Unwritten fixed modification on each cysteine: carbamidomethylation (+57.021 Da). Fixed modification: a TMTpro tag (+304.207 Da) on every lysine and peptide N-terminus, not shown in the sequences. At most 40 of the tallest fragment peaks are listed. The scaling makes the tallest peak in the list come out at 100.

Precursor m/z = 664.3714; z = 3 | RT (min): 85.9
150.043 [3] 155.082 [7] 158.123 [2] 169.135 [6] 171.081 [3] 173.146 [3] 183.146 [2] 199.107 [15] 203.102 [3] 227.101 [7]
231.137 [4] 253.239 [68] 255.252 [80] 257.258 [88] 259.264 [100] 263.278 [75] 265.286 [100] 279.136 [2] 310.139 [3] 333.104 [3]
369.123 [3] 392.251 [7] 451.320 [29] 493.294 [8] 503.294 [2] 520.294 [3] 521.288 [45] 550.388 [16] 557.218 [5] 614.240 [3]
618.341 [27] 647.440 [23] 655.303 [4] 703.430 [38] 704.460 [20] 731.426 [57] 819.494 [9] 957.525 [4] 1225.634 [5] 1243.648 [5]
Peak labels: 451.320 (y1) | 550.388 (y2) | 647.440 (y3) | 704.460 (y4) | 819.494 (y5) | 392.251 (b1) | 521.288 (b2) | 618.341 (b3) | 731.426 (b4) | 957.525 (b6) | 1243.648 (y9-NH3) | 493.294 (a2) | 703.430 (a4) | 557.218 (int. PETND) | 614.240 (int. PETNDG)
Likeliest peptide: SEPIPETNDGPVK
Probability: 99%
Other possibilities: nothing close
Theoretical neutral mass: 1990.0868 Da; Precursor error: +2.8 ppm; Share of listed intensity explained: 34%; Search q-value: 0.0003; Precursor neutral mass: 1990.092 Da

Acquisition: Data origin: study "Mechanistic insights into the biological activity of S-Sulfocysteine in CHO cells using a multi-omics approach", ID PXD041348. Material from Cricetulus griseus was analysed. Conditions of this sample: run type: fraction series; strain: CHO-K1 GS; material: cells; extract: tryptic peptides, high pH reversed-phase fraction; fraction: fraction 1. Enzyme: trypsin. MS instrument: timsTOF Pro.